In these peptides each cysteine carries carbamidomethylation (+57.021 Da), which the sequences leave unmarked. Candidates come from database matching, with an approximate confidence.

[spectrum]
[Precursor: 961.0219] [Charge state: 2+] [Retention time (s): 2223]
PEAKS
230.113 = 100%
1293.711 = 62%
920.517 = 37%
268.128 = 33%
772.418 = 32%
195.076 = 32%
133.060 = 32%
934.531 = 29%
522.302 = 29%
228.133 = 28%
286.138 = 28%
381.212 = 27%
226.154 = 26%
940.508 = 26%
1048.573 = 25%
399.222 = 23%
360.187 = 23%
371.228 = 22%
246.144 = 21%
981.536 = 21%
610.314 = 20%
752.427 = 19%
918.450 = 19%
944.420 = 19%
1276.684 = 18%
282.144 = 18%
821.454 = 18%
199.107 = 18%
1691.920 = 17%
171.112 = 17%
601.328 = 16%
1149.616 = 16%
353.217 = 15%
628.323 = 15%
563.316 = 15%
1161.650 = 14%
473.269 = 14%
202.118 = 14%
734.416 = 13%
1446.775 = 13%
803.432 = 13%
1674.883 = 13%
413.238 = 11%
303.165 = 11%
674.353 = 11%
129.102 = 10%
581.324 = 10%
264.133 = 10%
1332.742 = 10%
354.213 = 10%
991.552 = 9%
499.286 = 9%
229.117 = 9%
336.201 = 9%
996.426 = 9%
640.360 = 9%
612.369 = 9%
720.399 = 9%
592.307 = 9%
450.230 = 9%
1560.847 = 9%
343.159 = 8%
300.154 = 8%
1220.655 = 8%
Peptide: TQPTSLPKQPAPTTIGGLN 0.99
Calculated mass: 1920.0316 Da | Precursor mass error: -1.2 ppm | Bond coverage: 9 of 18 | Protein's organism: Homo sapiens | Neutral mass: 1920.029 Da
Ions assigned:
| m/z | ion |
|---|---|
| 133.060 | y1 |
| 171.112 | int(IG) |
| 199.107 | int(PT) |
| 202.118 | a2 |
| 226.154 | int(PK) |
| 228.133 | y2-H2O |
| 229.117 | y2-NH3 |
| 230.113 | b2 |
| 246.144 | y2 |
| 282.144 | int(PTT-H2O) |
| 286.138 | y3-NH3 |
| 300.154 | int(PTT) |
| 303.165 | y3 |
| 343.159 | y4-NH3 |
| 354.213 | int(PKQ) |
| 360.187 | y4 |
| 399.222 | int(PTSL) |
| 413.238 | int(PTTI) |
| 473.269 | y5 |
| 522.302 | int(PKQPA) |
| 581.324 | int(PAPTTI) |
| 610.314 | b6-H2O |
| 628.323 | b6 |
| 772.418 | y8 |
| 940.508 | y10 |
| 981.536 | b9 |
| 1149.616 | b11 |
| 1276.684 | y13-NH3 |
| 1293.711 | y13 |
| 1674.883 | y17-NH3 |
| 1691.920 | y17 |

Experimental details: Origin (species): Homo sapiens. Sample conditions: clinical group: histologically normal; time: fetal; material: testis; extract: basic reversed-phase peptide fractionation; method: basic reversed-phase fractionation, LTQ Orbitrap Elite; fraction: 04. MS/MS fragmentation: HCD.